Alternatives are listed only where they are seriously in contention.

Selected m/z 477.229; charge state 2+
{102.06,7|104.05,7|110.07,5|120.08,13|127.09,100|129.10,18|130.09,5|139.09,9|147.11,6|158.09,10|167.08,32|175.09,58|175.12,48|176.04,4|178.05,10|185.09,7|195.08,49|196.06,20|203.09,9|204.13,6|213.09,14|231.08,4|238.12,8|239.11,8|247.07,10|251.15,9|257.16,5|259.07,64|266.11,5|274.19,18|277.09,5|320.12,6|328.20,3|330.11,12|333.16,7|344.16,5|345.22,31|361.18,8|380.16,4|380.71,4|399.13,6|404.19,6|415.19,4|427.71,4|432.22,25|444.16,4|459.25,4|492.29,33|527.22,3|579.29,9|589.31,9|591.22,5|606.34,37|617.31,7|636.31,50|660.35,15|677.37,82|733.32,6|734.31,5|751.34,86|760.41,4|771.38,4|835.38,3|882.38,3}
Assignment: EM(ox)ANFAVR
Confidence in the match: high
Mods: oxidation on M2
Chemical formula: C40H64N12O13S
Monoisotopic mass: 952.4437 Da
Matched intensity: 42%
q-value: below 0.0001
Order not fixed by the main ion series: E1-M2
Fragment assignments:
m/z 175.12: y1 +R
m/z 274.19: y2 +V
m/z 345.22: y3 +A
m/z 492.29: y4 +F
m/z 606.34: y5 +N
m/z 677.37: y6 +A
m/z 277.09: b2 +EM(ox)
m/z 158.09: y1-NH3
m/z 257.16: y2-NH3
m/z 328.20: y3-NH3
m/z 589.31: y5-NH3
m/z 660.35: y6-NH3
m/z 760.41: y7-CH4SO
m/z 404.19: y7-NH3^2
m/z 213.09: b2-CH4SO
m/z 259.07: b2-H2O
m/z 330.11: b3-H2O
m/z 444.16: b4-H2O
m/z 591.22: b5-H2O
m/z 102.06: a1
m/z 320.12: a3
m/z 333.16: int. ANF
m/z 104.05: imm M
m/z 120.08: imm F
Likely co-fragmented peptide: AMDGFAGER/2 at m/z 477.21, with b2 203.09, y3 361.18, y4 432.22, y5 579.29, y6 636.31, y7 751.34, y8 882.38

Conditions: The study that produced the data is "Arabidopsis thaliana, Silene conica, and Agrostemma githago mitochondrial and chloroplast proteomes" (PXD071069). The sample: organism: Arabidopsis thaliana; strain: Col-0; material: purified chloroplasts from rosette leaves; time: about 9 weeks after sowing; medium: potting mix, short day (10 h light); extract: PreOmics iST lysis, S-trap tryptic digest. Protein cleavage by trypsin. Mass spectrometer Q Exactive HF, fragmentation HCD.